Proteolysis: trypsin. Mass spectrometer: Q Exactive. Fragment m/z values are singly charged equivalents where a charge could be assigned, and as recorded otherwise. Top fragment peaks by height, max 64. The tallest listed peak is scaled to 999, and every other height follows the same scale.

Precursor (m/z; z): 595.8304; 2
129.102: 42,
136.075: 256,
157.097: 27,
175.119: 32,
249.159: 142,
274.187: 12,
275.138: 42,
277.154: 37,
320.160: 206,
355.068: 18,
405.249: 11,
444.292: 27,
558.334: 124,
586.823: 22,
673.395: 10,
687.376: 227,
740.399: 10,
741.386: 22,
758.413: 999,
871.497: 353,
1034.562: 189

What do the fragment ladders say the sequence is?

Neutral mass 1189.646 Da (precursor m/z 595.8304, 2+).

y ions in order from the C-terminus, measured from water plus a proton (19.018):
y1 175.119: +156.101 = R
y2 274.187: +99.068 = V
y4 444.292: +170.105 = a gap (could be A + V, or G + L/I, in either order)
y5 558.334: +114.042 = N
y6 687.376: +129.042 = E
y7 758.413: +71.037 = A
y8 871.497: +113.084 = L/I
y9 1034.562: +163.065 = Y
The whole peptide (MH+) lies 156.09 above the last y ion, matching a gap (could be R, or G + V, in either order)

Reading from the N-terminal end, the b series starts at a proton (1.007):
b? 157.097: +156.090 = a gap (could be R, or G + V, in either order)
b? 320.160: +163.063 = Y

That gives [156.090 Da]YLAEN[170.105 Da]VR; these steps do not settle the rest. Mass does not tell L from I, so L stands for either.

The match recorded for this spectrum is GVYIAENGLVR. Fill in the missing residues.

156.090 = GV (calculated 156.090)
170.105 = GL (calculated 170.106)
Total: 1189.646 Da calculated, 1189.646 Da from the precursor.

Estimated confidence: firm, 99%
Peaks accounted for: 129.102 -> a2, 136.075 -> Y immonium, 157.097 -> b2, 175.119 -> y1, 249.159 -> internal YI-CO, 274.187 -> y2, 277.154 -> internal YI, 320.160 -> b3, 444.292 -> y4, 558.334 -> y5, 586.823 -> parent-H2O²⁺, 687.376 -> y6, 740.399 -> y7-H2O, 741.386 -> y7-NH3, 758.413 -> y7, 871.497 -> y8, 1034.562 -> y9